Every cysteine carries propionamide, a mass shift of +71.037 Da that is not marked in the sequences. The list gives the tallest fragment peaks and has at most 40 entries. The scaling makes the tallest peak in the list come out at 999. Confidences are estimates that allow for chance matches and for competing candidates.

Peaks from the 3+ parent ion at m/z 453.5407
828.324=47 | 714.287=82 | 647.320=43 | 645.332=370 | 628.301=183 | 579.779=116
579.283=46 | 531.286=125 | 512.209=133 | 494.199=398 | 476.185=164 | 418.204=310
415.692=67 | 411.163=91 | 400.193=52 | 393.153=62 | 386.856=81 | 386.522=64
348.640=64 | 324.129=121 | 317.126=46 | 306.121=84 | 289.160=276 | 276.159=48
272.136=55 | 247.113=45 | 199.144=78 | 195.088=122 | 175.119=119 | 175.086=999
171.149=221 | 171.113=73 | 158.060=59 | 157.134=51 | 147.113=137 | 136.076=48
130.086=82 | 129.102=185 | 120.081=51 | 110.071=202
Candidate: HGESTW[Oxidation]NLENR (highly likely)
Modifications: oxidation on W6 | Monoisotopic mass: 1357.6011 Da | Precursor error: -0.6 ppm | Intensity explained: 54% | Cleavages seen: 9 of 10 | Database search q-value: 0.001
What each peak is:
| m/z | ion |
|---|---|
| 110.071 | imm. H |
| 175.119 | y1 |
| 195.088 | b2 |
| 272.136 | y2-NH3 |
| 289.160 | y2 |
| 306.121 | b3-H2O |
| 317.126 | int. W[Oxidation]N |
| 324.129 | b3 |
| 348.640 | b6-H2O++ |
| 393.153 | b4-H2O |
| 400.193 | y3-H2O |
| 411.163 | b4 |
| 415.692 | y6-NH3++ |
| 418.204 | y3 |
| 494.199 | b5-H2O |
| 512.209 | b5 |
| 531.286 | y4 |
| 628.301 | y5-NH3 |
| 645.332 | y5 |
| 714.287 | b6 |
| 828.324 | b7 |

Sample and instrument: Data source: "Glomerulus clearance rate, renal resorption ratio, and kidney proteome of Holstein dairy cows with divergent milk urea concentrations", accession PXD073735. The sample was sourced from Bos taurus. The sample: strain: German Holstein; material: kidney cortex and medulla; medium: total mixed ration, 15% crude protein. The digesting enzyme was trypsin. Instrument of acquisition: Q Exactive HF.